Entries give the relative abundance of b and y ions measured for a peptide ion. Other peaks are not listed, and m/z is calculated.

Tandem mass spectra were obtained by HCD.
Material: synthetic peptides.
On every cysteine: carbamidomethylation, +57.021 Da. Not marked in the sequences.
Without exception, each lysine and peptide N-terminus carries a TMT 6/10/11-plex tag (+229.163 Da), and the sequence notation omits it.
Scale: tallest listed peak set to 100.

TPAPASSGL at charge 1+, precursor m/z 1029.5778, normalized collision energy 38
132.102	2	y1
189.123	8	y2
276.155	6	y3
331.218	100	b1
363.187	8	y4
428.271	6	b2
434.225	5	y5
499.308	63	b3
531.277	74	y6
596.361	4	b4
602.314	6	y7
667.398	9	b5
699.367	13	y8
754.430	7	b6
841.462	5	b7

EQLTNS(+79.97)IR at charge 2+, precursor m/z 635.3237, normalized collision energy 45
175.119	100	y1
285.126	7	y4^2
288.203	40	y2
359.213	56	b1
487.271	79	b2
600.355	40	b3
701.403	21	b4
815.446	17	b5

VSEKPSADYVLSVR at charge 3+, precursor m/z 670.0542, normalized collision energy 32
175.119	37	y1
274.187	2	y2
329.239	18	b1
361.219	4	y3
416.271	5	b2
451.789	36	b4^2
474.303	4	y4
500.316	3	b5^2
543.832	6	b6^2
545.313	14	b3
573.372	3	y5
579.350	7	b7^2
636.864	100	b8^2
718.395	47	b9^2
732.425	23	y11^2
736.435	48	y6
767.930	46	b10^2
796.946	5	y12^2
824.472	23	b11^2
840.462	46	y13^2
851.462	6	y7
867.988	17	b12^2
917.522	15	b13^2
922.499	4	y8
1009.531	5	y9
1106.584	32	y10

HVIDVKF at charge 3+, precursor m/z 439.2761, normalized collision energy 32
166.086	7	y1
184.118	7	b1^2
233.652	10	b2^2
290.194	5	b3^2
347.708	59	b4^2
367.229	100	b1
466.298	92	b2
523.344	59	y2
575.871	9	b6^2
579.382	7	b3
622.413	21	y3
694.409	32	b4
737.440	46	y4
850.524	4	y5

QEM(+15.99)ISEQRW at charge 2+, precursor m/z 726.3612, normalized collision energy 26
205.097	6	y1
358.229	20	b1
361.198	5	y2
487.271	26	b2
489.257	100	y3
618.299	5	y4
624.316	48	b8^2
634.307	9	b3
705.331	17	y5
747.391	24	b4
818.416	10	y6
834.423	11	b5
963.465	58	b6
965.451	14	y7
1091.524	8	b7
1094.494	11	y8

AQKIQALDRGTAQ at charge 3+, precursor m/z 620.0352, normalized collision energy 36
147.076	100	y1
218.114	25	y2
301.207	50	b1
393.766	75	b3^2
450.308	75	b4^2
514.337	100	b5^2
532.284	75	y5
549.855	75	b6^2
606.397	50	b7^2
663.911	100	b8^2
779.449	25	y12^2
831.432	50	y8
959.490	25	y9

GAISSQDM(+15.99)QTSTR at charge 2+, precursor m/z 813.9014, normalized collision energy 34
175.119	47	y1
276.167	12	y2
287.192	30	b1
358.229	80	b2
363.199	20	y3
464.246	13	y4
471.313	87	b3
558.345	33	b4
592.305	15	y5
645.377	16	b5
854.367	5	y7
888.462	100	b7
982.426	2	y8
1035.498	5	b8
1069.458	4	y9
1156.490	13	y10
1163.556	3	b9
1264.604	3	b10
1269.574	4	y11
1340.611	2	y12
1351.636	2	b11
1452.684	1	b12

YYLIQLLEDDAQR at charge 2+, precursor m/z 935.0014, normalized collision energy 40
175.119	51	y1
303.178	8	y2
374.215	90	y3
393.234	100	b1
489.242	54	y4
556.297	80	b2
604.269	16	y5
669.381	80	b3
733.311	6	y6
782.465	38	b4
846.395	9	y7
910.524	40	b5
959.479	12	y8
1023.608	10	b6
1087.538	10	y9
1136.692	2	b7
1200.622	14	y10
1313.706	7	y11
1380.761	1	b9
1476.769	9	y12
1495.788	1	b10

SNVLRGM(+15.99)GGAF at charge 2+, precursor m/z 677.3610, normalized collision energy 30
166.086	64	y1
237.123	34	y2
294.145	7	y3
317.202	48	b1
351.166	13	y4
400.253	84	b5^2
428.764	20	b6^2
431.245	33	b2
530.314	52	b3
530.792	12	b8^2
555.223	10	y6
559.303	22	b9^2
594.821	100	b10^2
643.398	59	b4
711.324	6	y7
799.499	16	b5
824.408	11	y8
923.477	8	y9
1037.520	10	y10
1060.577	20	b8

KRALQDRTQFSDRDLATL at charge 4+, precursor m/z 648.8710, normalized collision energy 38
132.102	67	y1
233.150	100	y2
294.218	67	b1^2
372.268	17	b2^2
390.917	33	b6^3
442.951	33	b7^3
585.872	100	b6^2
587.428	33	b1
635.695	83	b12^3
688.399	67	y6
711.870	50	y12^2
890.458	17	y8
1037.526	17	y9

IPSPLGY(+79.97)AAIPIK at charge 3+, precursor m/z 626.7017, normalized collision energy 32
293.710	36	y3^2
343.254	8	b1
350.252	2	y4^2
376.276	24	y1
489.360	8	y2
527.339	8	b3
586.413	100	y3
699.497	6	y4
737.476	21	b5
770.534	2	y5
794.497	13	b6
1037.527	4	b7
1108.564	4	b8
1179.601	18	b9
1292.685	6	b10

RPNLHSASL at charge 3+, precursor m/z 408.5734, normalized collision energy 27
110.071	3	Imm-H
132.102	38	y1
219.134	57	y2
290.171	1	y3
355.729	3	b4^2
386.271	1	b1
424.259	81	b5^2
467.775	88	b6^2
503.293	100	b7^2
546.809	69	b8^2
710.451	1	b4